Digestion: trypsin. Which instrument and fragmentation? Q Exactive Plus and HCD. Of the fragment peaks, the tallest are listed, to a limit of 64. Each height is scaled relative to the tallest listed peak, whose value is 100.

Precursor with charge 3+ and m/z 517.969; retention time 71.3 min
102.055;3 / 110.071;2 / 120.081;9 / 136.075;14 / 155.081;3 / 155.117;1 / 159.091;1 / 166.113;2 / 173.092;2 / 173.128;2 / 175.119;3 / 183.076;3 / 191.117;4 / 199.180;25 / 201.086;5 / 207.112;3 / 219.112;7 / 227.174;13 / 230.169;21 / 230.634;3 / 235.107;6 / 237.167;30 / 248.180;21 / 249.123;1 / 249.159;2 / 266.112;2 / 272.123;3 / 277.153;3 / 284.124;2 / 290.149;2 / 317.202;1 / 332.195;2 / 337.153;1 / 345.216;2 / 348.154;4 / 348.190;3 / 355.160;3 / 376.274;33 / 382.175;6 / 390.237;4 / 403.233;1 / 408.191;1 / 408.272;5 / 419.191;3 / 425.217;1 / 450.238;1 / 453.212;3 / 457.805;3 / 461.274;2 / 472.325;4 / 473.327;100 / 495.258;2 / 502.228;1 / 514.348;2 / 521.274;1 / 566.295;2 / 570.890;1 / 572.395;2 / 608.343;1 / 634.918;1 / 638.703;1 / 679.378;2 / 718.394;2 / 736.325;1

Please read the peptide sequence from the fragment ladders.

A neutral mass of 1550.885 Da follows from the precursor at m/z 517.969 with charge 3+.

y series read C-terminus first; origin at water plus a proton (19.018):
y1 376.274: +357.256 = K(+229.16)
y2 473.327: +97.053 = P
y3 572.395: +99.068 = V
MH+ - last y ion: 979.50 = an unread stretch

b ions in order from the N-terminus, measured from a proton (1.007):
b2 227.174: +226.167 = a mass that would fit L/I + L/I
b3 390.237: +163.063 = Y
b4 461.274: +71.037 = A
b5 608.343: +147.069 = F
b6 679.378: +71.035 = A

From b 679.378, y 572.395 and the neutral mass: 301.13 = an unread stretch

That gives [226.167]YAFA[301.13]VPK(tmt); these steps do not settle the rest.

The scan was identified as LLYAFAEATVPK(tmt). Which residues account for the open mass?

- LL: calculated 226.168, observed 226.167
- EAT: calculated 301.127, observed 301.13
Whole peptide: calculated 1550.891 Da, measured 1550.885.

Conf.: firm
Explained peaks: y1 376.274, y2 473.327, y2 2+ 237.167, y3 572.395, b2 227.174, b3 390.237, b4 461.274, b5 608.343, b6 679.378, a2 199.180, internal AT-H2O 155.081, internal AT 173.092, internal AE-H2O 183.076, internal AF-CO 191.117, internal AE 201.086, internal YA-CO 207.112, internal AF 219.112, internal YA 235.107, internal LY-CO 249.159, internal AEA 272.123, internal LY 277.153, internal AFA 290.149, internal FAE 348.154, internal LYA 348.190, internal YAF 382.175, internal AFAE 419.191, internal YAFA 453.212, internal LYAF 495.258, immonium E 102.055, immonium F 120.081, immonium Y 136.075, intact tag 230.169